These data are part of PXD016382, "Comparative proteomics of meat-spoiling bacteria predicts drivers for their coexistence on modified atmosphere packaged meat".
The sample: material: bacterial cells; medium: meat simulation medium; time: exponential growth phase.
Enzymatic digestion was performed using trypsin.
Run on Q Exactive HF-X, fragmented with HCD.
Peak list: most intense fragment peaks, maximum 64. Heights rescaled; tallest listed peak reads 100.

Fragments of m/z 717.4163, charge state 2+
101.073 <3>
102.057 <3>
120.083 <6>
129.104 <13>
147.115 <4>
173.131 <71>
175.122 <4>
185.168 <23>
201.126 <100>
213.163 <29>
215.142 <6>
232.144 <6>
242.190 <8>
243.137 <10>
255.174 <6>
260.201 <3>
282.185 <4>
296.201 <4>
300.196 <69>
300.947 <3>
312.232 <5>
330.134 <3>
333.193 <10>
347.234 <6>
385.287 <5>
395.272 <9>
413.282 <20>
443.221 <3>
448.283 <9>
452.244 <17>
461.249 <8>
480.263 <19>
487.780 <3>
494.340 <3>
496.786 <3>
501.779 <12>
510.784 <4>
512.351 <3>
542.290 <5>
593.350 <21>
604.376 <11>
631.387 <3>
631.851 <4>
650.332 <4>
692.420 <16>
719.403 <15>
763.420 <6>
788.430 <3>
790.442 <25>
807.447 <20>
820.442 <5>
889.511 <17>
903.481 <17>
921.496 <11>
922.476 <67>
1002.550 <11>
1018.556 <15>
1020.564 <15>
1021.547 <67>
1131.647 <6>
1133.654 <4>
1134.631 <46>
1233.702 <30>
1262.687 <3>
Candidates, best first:
  TVVLVDDVLFTGR, high, 99%
Monoisotopic mass: 1432.7926 Da | Precursor error: +17.7 ppm | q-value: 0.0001 | Neutral mass: 1432.818 Da | Residues whose order the peaks leave open: T1-V2
Annotated peaks: 175.122 y1, 232.144 y2, 333.193 y3, 480.263 y4, 593.350 y5, 692.420 y6, 807.447 y7, 922.476 y8, 1021.547 y9, 1134.631 y10, 1233.702 y11, 201.126 b2, 300.196 b3, 413.282 b4, 512.351 b5, 282.185 b3-H2O, 395.272 b4-H2O, 494.340 b5-H2O, 173.131 a2, 385.287 a4, 185.168 int(VL-CO), 213.163 int(VL), 312.232 int(VVL), 330.134 int(VDD), 443.221 int(LVDD), 120.083 F immonium